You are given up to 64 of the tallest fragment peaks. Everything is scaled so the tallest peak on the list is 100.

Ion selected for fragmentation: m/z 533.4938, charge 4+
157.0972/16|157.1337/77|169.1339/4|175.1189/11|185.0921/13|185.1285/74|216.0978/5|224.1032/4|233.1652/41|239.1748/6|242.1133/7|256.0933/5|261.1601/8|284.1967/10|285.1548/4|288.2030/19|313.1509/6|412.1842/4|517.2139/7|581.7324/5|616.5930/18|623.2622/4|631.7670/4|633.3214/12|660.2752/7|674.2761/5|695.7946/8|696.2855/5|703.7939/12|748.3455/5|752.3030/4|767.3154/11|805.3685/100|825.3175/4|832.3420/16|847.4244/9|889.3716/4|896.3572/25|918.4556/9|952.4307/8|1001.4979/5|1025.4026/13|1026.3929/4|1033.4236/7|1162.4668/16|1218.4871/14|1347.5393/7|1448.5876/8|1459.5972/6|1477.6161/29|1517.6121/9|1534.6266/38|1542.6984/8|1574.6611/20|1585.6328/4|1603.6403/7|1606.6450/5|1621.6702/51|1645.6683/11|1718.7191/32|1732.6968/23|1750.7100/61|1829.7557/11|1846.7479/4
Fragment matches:
175.1189	y1+
288.2030	y2+
825.3175	y4+
896.3572	y5+
1025.4026	y6+
1162.4668	y7+
581.7324	y7++
1347.5393	y9+
674.2761	y9++
1448.5876	y10+
1606.6450	y12+
832.3420	y13++
1750.7100	y14+
616.5930	y15+++
185.1285	b2+
284.1967	b3+
1517.6121	y11-H2O+
1645.6683	y13-H2O+
1732.6968	y14-H2O+
1829.7557	y15-H2O+
157.1337	a2+
157.0972	internal PS-CO
185.0921	internal PS
216.0978	internal SGA
224.1032	internal PSG-H2O
242.1133	internal PSG
313.1509	internal PSGA
Suggested sequence: AIVPSGASTGQHEAC[Glutathione]ELR
Match probability: 0.85
Modifications: glutathionylation on C15 | Theoretical neutral mass: 2129.9470 Da | Mass error: -0.4 ppm | Share of listed intensity explained: 48% | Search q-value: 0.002 | Protein match: Enolase (SMACR_00379, A0A8S8ZQ61) | Location: 33-50 | Protein's organism: Sordaria macrospora | Measured neutral mass: 2129.946 Da | Order taken from the database: A1-I2, A7-S8, G10-Q11, C15-E16

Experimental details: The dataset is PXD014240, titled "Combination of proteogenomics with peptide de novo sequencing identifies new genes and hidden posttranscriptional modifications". The sample was obtained from Sordaria macrospora. Experimental condition: strain: R19027 (wild type); genotype: wild type; genome: PRJNA391581; material: mycelium; time: 7 days; medium: BMM liquid medium; method: trypsin digestion, pH 8. Peptides were produced with trypsin as the protease.